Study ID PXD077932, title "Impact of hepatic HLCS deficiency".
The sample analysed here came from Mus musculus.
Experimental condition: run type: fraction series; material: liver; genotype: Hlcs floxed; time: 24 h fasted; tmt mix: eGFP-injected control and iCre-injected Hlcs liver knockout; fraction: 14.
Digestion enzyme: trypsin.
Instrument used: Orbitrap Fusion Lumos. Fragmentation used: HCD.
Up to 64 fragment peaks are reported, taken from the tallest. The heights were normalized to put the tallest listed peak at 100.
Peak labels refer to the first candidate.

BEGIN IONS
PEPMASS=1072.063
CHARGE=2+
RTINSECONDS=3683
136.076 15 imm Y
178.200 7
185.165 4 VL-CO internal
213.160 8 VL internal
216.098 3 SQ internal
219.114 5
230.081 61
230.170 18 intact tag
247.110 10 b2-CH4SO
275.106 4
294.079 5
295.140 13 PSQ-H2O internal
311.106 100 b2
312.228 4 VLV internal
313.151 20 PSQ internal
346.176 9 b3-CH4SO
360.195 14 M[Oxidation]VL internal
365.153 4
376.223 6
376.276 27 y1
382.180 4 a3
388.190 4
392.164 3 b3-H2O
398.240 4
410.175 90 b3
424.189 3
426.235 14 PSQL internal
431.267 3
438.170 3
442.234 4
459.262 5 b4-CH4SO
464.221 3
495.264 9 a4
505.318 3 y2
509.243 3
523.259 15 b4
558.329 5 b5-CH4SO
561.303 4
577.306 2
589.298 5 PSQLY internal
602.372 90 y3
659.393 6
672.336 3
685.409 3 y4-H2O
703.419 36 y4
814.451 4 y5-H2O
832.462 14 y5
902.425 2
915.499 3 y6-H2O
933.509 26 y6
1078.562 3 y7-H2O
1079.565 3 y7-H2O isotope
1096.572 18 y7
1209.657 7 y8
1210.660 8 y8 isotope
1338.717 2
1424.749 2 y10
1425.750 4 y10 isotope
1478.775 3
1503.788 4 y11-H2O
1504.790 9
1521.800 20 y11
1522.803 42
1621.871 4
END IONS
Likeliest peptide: YM[Oxidation]VLVPSQLYTETPEK[TMT6plex] (confidence 99%)
PTMs: oxidation on M2 and a TMT 6/10/11-plex tag on K16
Chemical formula: C95[13C]4H156N19[15N]O30S
Calculated monoisotopic mass: 2142.1121 Da
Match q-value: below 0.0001